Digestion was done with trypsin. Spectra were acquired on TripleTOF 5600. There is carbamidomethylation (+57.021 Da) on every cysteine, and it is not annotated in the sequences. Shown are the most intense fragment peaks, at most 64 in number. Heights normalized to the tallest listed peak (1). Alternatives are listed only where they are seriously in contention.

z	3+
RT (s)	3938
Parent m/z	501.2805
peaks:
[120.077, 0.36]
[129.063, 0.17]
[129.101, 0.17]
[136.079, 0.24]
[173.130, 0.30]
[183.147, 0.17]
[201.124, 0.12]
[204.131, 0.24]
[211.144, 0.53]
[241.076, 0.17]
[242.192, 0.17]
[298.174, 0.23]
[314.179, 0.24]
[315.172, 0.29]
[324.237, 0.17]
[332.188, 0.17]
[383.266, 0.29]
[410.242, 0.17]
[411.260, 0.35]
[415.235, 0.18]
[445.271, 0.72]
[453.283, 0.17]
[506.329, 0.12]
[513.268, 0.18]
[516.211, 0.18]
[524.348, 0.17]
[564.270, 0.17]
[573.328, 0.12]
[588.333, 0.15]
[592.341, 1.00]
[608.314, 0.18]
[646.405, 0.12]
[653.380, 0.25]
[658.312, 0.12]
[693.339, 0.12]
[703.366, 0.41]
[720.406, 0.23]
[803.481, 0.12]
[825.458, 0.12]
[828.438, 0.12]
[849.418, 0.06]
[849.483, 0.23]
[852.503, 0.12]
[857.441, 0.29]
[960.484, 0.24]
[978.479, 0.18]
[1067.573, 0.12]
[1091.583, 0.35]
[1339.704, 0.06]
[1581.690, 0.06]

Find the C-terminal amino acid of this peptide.
Lysine, symbol K.

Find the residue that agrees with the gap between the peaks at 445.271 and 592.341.
They sit 147.070 apart, and that matches phenylalanine (F) (residue mass 147.068).

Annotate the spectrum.
204.131 is y2, 332.188 is y3, 445.271 is y4, 592.341 is y5, 720.406 is y6, 978.479 is y8, 1091.583 is y9, 201.124 is b2, 298.174 is b3, 411.260 is b4, 524.348 is b5, 653.380 is b6, 129.101 is y1-H2O, 314.179 is y3-H2O, 315.172 is y3-NH3, 703.366 is y6-NH3, 960.484 is y8-H2O, 506.329 is b5-H2O, 173.130 is a2, 183.147 is internal PL-CO, 211.144 is internal PL

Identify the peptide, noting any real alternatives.
ISPLLEEQFLQGK - 0.99